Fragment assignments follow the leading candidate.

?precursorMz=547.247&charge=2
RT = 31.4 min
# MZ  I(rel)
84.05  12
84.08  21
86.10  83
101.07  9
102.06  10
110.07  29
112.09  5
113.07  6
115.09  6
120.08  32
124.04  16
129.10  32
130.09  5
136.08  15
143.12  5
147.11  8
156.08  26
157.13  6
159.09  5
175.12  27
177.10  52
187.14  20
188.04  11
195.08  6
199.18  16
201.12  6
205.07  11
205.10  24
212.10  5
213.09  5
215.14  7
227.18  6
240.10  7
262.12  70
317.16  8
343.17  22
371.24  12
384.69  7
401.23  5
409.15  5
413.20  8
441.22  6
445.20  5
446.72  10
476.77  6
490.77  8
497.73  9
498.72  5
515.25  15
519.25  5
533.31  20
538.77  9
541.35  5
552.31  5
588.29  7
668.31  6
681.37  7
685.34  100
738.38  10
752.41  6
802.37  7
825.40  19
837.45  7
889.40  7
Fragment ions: 685.34 [y5+], 262.12 [b3+], 177.10 [a2+], 120.08 [imm. F], 110.07 [imm. H], 156.08 [y1+], 205.10 [b2+], 343.17 [y5++], 825.40 [y7-CH4SO+], 515.25 [parent-CH4SO++], 84.05 [imm. E-H2O], 205.07 [GM(+15.99) internal], 102.06 [imm. E], 413.20 [y7-CH4SO++], 889.40 [y7+], 588.29 [y4+], 668.31 [y5-NH3+], 441.22 [y3+], 112.09 [imm. R-NH3], 409.15 [b4+], 445.20 [y7++], 401.23 [PFR internal]
Interpretation: GFGM(+15.99)PFREH (99%)
Formula: C49H68N14O13S
Bond coverage: 6 of 8
Residues whose order the peaks leave open: G1-F2, R7-E8

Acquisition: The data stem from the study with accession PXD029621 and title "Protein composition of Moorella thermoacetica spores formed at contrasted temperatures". The sample was taken from Moorella thermoacetica ATCC 39073. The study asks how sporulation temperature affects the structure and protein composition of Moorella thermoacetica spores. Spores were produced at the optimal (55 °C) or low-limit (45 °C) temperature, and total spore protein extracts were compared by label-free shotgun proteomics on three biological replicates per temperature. The digesting enzyme was trypsin. Acquisition: HCD on Exactive Plus.